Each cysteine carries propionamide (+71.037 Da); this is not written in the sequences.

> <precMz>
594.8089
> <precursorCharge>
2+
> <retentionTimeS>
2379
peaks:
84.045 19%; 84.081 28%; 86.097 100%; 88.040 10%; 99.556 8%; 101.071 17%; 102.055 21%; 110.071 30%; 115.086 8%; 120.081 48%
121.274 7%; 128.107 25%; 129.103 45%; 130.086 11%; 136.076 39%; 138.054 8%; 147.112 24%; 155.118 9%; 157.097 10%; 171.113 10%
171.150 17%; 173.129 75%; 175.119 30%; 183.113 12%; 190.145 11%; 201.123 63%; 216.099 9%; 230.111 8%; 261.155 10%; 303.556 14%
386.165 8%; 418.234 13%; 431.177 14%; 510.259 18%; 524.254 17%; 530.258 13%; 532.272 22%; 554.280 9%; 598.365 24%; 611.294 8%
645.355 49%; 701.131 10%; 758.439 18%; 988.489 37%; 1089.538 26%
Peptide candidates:
* VTS[+27.9949]DIINAAEK [good]
PTMs: formylation on S3 | Mass error: -0.1 ppm | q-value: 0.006 | Protein: D-3-phosphoglycerate dehydrogenase (PHGDH, Q5EAD2) | Protein positions: 59-69 | Protein's organism: Bos taurus | Observed mass: 1187.603 Da
Fragment assignments:
84.05: imm(E-H2O)
84.08: imm(K-NH3)
86.10: imm(L/I)
88.04: imm(D)
102.06: imm(E)
129.10: y1-H2O
130.09: y1-NH3
147.11: y1
173.13: a2
183.11: b2-H2O
201.12: b2
386.17: int. NAAE
431.18: b4
532.27: y5
645.36: y6
758.44: y7
988.49: y9
1089.54: y10

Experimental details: The analysed material came from Bos taurus. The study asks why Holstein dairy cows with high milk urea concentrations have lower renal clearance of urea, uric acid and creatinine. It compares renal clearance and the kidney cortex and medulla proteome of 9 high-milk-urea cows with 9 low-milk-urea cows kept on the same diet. Sample details: strain: German Holstein; material: kidney cortex and medulla; medium: total mixed ration, 15% crude protein. enzyme=trypsin. Instrument of acquisition: Q Exactive HF.